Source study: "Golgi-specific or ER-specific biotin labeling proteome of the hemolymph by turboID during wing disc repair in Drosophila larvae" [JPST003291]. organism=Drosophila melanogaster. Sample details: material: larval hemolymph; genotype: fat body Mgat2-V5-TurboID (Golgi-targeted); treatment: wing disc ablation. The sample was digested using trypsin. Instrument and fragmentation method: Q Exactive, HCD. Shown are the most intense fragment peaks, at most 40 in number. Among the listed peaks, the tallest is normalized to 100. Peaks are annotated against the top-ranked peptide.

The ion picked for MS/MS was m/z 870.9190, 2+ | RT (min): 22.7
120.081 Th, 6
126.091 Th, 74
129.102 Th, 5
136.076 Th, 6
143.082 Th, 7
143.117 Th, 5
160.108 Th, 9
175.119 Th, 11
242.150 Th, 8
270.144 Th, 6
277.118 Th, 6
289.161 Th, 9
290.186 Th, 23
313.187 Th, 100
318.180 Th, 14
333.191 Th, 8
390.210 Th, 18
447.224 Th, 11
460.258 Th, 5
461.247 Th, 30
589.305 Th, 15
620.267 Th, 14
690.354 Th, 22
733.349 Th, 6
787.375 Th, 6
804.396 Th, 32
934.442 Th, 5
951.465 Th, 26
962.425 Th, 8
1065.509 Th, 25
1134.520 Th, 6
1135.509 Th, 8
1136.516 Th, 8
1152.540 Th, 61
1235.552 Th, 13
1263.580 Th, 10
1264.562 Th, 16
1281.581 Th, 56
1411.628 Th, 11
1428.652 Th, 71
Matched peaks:
y1 +R: 175.119
y2 +N: 289.161
y3 +T: 390.210
y4 +A: 461.247
y6 +TQ: 690.354
y7 +N: 804.396
y8 +F: 951.465
y9 +N: 1065.509
y11 +ES: 1281.581
y12 +F: 1428.652
b2 +AA: 143.082
b3 +K(ac): 313.187
b4 +F: 460.258
b10: 1152.540
y7-NH3: 787.375
y8-NH3: 934.442
y11-NH3: 1264.562
y12-NH3: 1411.628
b10-H2O: 1134.520
b10-NH3: 1135.509
internal AK(ac): 242.150
internal FE: 277.118
internal K(ac)F-CO: 290.186
internal K(ac)F: 318.180
internal K(ac)FE: 447.224
imm F: 120.081
imm K(ac)-NH3: 126.091
imm K(ac): 143.117
b10-NH3 isotope: 1136.516
ID: AAK(ac)FESNFNTQATNR (almost certain, 99%)
Elemental formula: C74H113N23O26
Theoretical neutral mass: 1739.8227 Da
Share of listed intensity explained: 87%
Bonds covered: 12 of 14
Measured neutral mass: 1739.823 Da
Termini: one end was not made by the enzyme
Order not shown by the fragments: E5-S6